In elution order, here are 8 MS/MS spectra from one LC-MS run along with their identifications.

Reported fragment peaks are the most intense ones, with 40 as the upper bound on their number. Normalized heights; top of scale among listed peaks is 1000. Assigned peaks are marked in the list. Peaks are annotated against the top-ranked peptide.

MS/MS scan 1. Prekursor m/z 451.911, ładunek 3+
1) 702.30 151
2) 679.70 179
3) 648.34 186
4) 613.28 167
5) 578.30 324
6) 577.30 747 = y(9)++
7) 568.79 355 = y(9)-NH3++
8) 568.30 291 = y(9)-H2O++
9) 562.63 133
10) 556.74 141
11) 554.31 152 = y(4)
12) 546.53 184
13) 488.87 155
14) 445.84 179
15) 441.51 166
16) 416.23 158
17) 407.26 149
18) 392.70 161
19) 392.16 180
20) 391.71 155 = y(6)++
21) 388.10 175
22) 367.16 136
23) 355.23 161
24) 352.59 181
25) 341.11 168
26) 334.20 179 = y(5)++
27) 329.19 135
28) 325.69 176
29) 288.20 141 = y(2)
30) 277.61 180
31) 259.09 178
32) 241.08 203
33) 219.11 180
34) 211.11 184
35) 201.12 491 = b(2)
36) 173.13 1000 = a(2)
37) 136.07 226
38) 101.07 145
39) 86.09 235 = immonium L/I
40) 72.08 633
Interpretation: SIEELDLHEIR
How sure: probable
Elemental formula: C58H96N16O21 | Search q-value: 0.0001 | Neutral mass: 1352.711 Da

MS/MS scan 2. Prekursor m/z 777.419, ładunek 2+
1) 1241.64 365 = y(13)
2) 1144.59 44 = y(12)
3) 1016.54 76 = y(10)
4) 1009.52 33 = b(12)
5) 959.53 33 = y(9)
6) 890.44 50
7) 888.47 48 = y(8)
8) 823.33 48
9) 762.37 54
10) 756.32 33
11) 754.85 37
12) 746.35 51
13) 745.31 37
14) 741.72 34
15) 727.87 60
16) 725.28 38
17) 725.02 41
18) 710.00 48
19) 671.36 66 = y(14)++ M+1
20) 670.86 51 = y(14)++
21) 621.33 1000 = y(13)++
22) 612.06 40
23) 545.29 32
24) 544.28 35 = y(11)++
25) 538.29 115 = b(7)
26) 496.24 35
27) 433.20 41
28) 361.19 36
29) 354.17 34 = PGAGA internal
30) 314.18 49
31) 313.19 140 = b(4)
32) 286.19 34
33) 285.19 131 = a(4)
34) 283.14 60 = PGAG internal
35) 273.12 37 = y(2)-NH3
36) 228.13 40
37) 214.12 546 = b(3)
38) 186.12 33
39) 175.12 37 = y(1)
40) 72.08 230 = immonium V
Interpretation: GGVVPGAGATEIAIADR
How sure: secure
Elemental formula: C66H112N20O23 | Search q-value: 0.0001 | Neutral mass: 1552.823 Da

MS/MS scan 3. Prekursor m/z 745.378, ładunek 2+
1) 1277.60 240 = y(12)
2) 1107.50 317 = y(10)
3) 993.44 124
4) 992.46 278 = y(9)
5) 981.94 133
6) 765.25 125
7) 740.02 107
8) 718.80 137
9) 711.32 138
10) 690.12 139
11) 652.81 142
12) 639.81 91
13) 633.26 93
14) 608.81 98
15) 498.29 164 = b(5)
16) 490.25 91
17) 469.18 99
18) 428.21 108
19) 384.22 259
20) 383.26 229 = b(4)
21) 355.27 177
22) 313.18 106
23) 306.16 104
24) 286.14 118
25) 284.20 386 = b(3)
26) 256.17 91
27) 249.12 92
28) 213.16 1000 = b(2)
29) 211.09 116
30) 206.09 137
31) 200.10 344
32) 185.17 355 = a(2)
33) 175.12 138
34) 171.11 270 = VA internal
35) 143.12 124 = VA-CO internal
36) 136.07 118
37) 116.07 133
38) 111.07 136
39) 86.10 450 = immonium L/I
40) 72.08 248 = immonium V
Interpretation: IVAVDPDDAFSNVK
How sure: probable
Elemental formula: C66H104N16O23 | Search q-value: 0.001 | Neutral mass: 1488.741 Da

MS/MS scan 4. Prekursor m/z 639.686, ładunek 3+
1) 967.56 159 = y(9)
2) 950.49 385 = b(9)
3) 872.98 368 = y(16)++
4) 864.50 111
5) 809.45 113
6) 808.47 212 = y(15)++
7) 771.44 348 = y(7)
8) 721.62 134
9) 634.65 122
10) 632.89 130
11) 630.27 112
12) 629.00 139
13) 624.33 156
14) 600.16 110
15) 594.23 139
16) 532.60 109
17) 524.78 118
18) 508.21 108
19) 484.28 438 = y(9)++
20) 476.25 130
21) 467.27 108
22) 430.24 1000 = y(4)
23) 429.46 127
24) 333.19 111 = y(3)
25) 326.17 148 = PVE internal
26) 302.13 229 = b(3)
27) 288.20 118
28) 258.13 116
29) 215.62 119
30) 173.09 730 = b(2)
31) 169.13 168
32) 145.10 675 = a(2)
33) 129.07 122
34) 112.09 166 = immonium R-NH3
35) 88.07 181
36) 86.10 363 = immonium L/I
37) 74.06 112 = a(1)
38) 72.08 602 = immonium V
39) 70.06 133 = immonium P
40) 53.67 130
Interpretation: TAETLSHPIPVEVLPSAR
How sure: probable
Elemental formula: C85H141N23O27 | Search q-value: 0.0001 | Neutral mass: 1916.036 Da

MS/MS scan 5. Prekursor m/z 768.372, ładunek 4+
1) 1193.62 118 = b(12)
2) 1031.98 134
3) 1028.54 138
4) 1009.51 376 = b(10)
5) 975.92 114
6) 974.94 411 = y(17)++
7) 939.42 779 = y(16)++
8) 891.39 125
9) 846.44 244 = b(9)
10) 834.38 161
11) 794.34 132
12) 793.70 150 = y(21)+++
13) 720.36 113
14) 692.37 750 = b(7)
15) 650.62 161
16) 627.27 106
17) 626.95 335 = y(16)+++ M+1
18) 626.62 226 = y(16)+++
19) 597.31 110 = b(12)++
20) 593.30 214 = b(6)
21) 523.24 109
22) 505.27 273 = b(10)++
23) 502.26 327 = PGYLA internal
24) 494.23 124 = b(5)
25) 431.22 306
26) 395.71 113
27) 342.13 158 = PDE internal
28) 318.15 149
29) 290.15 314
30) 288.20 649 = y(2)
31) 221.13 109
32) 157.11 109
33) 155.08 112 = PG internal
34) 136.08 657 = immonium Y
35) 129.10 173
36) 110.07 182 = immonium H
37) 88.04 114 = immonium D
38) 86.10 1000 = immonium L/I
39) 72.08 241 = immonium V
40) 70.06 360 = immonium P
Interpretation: HIDGAVVPGYLAPDEPDC[Carbamidomethyl]HPEGILDDIR
How sure: probable
Elemental formula: C134H204N36O45S | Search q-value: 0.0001 | Neutral mass: 3069.459 Da

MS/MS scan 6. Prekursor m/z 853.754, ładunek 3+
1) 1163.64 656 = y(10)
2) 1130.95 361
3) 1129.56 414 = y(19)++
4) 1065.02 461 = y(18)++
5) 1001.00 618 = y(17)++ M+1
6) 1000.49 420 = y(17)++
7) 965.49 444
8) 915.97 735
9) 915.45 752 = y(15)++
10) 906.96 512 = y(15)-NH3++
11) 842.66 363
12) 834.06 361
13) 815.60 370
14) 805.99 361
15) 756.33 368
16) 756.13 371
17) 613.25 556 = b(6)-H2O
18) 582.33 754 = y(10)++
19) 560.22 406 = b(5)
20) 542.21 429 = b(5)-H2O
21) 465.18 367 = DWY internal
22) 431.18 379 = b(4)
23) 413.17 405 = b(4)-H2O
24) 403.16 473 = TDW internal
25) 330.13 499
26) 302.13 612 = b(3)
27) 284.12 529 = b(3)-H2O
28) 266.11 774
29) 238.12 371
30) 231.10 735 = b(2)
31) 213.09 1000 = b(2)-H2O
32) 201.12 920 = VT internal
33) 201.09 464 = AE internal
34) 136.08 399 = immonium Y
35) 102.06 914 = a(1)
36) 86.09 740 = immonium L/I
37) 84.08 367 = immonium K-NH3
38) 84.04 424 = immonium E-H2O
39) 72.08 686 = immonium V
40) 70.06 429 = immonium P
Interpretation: ETAEEAVTDWYTPEQIVAELHK
How sure: probable
Elemental formula: C114H171N27O40 | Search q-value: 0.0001 | Neutral mass: 2558.240 Da

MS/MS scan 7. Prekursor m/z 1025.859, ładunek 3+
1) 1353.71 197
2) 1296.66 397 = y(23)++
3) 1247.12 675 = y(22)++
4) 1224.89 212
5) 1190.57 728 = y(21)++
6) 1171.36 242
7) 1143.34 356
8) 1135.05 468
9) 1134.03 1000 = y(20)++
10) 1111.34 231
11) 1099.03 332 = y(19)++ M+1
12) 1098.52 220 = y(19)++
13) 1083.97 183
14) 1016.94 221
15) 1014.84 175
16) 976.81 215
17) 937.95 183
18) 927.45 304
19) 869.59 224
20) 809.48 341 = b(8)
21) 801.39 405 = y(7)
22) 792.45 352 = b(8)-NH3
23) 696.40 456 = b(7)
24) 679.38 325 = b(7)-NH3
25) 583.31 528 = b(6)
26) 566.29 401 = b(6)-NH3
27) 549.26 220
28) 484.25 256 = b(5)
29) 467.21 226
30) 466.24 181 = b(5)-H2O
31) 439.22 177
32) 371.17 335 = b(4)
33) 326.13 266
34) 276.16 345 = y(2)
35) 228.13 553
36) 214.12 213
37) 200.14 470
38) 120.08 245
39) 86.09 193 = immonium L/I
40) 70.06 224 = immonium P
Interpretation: GNAQLVLIAEDVSPEEIVM[Oxidation]HLPELADEK
How sure: probable
Elemental formula: C134H219N33O47S | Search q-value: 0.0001 | Neutral mass: 3074.555 Da

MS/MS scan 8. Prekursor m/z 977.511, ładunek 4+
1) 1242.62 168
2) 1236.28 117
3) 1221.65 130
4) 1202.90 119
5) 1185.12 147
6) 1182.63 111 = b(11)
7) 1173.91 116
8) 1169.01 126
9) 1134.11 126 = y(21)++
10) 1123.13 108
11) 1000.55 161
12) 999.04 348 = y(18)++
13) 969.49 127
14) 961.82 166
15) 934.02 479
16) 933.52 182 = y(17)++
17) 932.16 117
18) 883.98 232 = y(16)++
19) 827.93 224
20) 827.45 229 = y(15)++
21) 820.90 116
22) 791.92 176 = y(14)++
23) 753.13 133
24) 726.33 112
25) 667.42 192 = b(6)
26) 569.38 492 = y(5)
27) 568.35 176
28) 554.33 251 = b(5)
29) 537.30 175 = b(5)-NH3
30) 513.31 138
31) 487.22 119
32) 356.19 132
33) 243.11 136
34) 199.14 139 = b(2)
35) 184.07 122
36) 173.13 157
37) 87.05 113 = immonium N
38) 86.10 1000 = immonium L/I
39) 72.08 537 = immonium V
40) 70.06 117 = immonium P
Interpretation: VVNQLLTELDGLEDTGNVMVIAATNRPDMIDPALIR
How sure: probable
Elemental formula: C168H284N46O56S2 | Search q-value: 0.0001 | Neutral mass: 3906.015 Da

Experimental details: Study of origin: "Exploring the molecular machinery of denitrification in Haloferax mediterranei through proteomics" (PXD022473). The specimen is from Haloferax mediterranei ATCC 33500. Sample conditions: strain: R-4 (ATCC 33500); material: membrane fraction (detergent micelles); genotype: wild type; treatment: anaerobic with 50 mM nitrate (denitrifying); time: 6 days anaerobic incubation; medium: 20% salt water with 0.5% yeast extract; extract: Triton X-100 solubilised membrane proteins; method: reversed-phase peptide LC, positive ESI QTOF, Auto MS/MS. Protease used: trypsin. MS/MS fragmentation: CID.